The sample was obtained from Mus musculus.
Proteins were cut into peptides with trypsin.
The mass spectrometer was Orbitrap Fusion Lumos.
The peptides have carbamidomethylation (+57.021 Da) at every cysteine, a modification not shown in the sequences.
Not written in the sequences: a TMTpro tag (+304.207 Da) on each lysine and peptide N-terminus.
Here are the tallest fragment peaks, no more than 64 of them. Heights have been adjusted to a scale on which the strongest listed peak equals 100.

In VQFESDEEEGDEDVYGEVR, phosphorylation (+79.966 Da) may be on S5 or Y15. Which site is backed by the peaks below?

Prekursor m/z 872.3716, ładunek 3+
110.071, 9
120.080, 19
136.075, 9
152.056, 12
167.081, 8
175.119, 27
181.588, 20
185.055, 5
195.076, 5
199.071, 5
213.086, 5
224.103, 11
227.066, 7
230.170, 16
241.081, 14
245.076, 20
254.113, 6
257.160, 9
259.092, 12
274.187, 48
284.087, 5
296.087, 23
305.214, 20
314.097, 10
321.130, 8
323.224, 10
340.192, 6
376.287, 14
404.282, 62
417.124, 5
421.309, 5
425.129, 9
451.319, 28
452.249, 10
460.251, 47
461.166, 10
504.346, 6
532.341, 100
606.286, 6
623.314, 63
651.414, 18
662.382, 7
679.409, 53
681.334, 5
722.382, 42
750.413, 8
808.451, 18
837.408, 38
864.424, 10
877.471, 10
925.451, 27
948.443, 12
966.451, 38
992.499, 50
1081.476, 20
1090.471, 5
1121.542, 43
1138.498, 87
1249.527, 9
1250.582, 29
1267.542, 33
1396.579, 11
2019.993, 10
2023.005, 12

Localized to S5: VQFES[Phospho]DEEEGDEDVYGEVR. S5 fits y5 at 623.314, y6 at 722.382 and y10 at 1138.498; the alternative, Y15, fails to.

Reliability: 99%
Ions assigned:
532.341  b2
1138.498  y10
623.314  y5
404.282  b1
679.409  b3
992.499  b6-H3PO4
274.187  y2
460.251  y4
1121.542  b7-H3PO4
722.382  y6
966.451  y8
837.408  y7
1267.542  y11
1250.582  b8-H3PO4
175.119  y1
1081.476  y9
305.214  cleaved tag
245.076  DE internal
120.080  Imm-F
808.451  b4
651.414  a3
376.287  a1
241.081  EE-H2O internal
948.443  y8-H2O
259.092  EE internal
1396.579  y12
877.471  b5-H3PO4
1249.527  y11-H2O
257.160  y2-NH3
136.075  Imm-Y
662.382  b3-NH3
227.066  DE-H2O internal
606.286  y5-NH3
504.346  a2
1090.471  b6
417.124  GDED internal